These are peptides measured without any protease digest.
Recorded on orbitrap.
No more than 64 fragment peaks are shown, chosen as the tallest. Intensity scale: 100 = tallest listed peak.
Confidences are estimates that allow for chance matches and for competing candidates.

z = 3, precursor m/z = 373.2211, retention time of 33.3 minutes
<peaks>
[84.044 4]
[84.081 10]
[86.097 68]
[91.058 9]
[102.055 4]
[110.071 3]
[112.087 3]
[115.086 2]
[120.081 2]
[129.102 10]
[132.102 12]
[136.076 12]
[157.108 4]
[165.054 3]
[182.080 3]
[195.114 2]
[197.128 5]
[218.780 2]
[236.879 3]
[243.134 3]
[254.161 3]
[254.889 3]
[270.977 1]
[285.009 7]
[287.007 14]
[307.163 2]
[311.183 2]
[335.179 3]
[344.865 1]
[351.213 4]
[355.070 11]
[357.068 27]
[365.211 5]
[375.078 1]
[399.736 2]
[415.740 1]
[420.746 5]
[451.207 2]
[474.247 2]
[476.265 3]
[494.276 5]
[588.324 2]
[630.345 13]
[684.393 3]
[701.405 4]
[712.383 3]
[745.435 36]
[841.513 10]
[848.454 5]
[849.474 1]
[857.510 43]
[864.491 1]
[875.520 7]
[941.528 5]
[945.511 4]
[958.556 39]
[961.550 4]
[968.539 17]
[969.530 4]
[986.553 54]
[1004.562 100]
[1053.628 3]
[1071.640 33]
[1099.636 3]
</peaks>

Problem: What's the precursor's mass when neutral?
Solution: Computed: 1116.641 Da. Method: (m/z − 1.00728) × 3.

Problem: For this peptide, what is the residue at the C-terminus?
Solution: L/I (leucine or isoleucine).

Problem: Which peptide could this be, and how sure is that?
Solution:
#1 RPGYRVKEI (prob. 0.99)

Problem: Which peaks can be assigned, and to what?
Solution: E-18 immonium at 84.044, K-17 immonium at 84.081, L/I immonium at 86.097, E immonium at 102.055, R-17 immonium at 112.087, y1 at 132.102, Y immonium at 136.076, y2-18 at 243.134, b2 at 254.161, b5-17^2 at 307.163, b3 at 311.183, b6^2 at 365.211, b7-17^2 at 420.746, b4 at 474.247, internal GYRV at 476.265, b5 at 630.345, internal PGYRVK at 701.405, b6-17 at 712.383, b7 at 857.510, y7 at 864.491, a8 at 958.556, y8 at 961.550, b8-18 at 968.539, b8-17 at 969.530, b8 at 986.553

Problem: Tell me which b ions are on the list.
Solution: b2, b3, b4, b5, b6, b7 and b8.

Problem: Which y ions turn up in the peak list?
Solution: y1, y7 and y8.

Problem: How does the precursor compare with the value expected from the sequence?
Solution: Expected m/z 373.2207; deviation +1.0 ppm.